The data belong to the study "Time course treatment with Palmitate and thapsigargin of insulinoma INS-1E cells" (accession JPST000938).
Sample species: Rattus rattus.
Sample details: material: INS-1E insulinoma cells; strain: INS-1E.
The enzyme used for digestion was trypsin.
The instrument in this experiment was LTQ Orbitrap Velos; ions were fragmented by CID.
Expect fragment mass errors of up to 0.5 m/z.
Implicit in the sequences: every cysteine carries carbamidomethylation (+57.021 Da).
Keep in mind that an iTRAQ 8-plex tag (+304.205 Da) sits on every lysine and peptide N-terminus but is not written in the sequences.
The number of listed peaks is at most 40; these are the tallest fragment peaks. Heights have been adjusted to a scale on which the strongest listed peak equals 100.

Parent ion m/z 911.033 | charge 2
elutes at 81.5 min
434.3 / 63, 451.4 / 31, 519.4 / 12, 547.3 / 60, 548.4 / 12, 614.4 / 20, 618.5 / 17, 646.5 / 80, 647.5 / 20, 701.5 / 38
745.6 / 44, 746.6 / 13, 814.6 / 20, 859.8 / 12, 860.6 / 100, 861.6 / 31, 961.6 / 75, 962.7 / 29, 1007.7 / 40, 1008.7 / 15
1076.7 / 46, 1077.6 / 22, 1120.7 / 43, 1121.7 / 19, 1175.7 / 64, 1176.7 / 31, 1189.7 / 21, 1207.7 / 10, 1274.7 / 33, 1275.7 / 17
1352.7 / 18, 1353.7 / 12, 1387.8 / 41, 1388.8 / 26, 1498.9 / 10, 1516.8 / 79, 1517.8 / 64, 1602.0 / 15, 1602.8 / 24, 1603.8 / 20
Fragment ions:
y1	451.4
y2	614.4
y3	701.5
y4	814.6
y5	961.6
y6	1076.7
y7	1175.7
y8	1274.7
y9	1387.8
b1	434.3
b2	547.3
b3	646.5
b4	745.6
b5	860.6
b6	1007.7
b7	1120.7
b8	1207.7
b8-H2O	1189.7
b9-H2O	1352.7
a2	519.4
a3	618.5
b2 isotope	548.4
b3 isotope	647.5
b4 isotope	746.6
b5 isotope	861.6
y5 isotope	962.7
b6 isotope	1008.7
y6 isotope	1077.6
b7 isotope	1121.7
y7 isotope	1176.7
y8 isotope	1275.7
b9-H2O isotope	1353.7
y9 isotope	1388.8
Top candidate: ELVVDFLSYK [confident, 99%]
Modifications: only the fixed ones
Monoisotopic mass: 1820.0545 Da
Explained intensity: 83%
Backbone bonds with an ion: 9 of 9
Observed mass: 1820.051 Da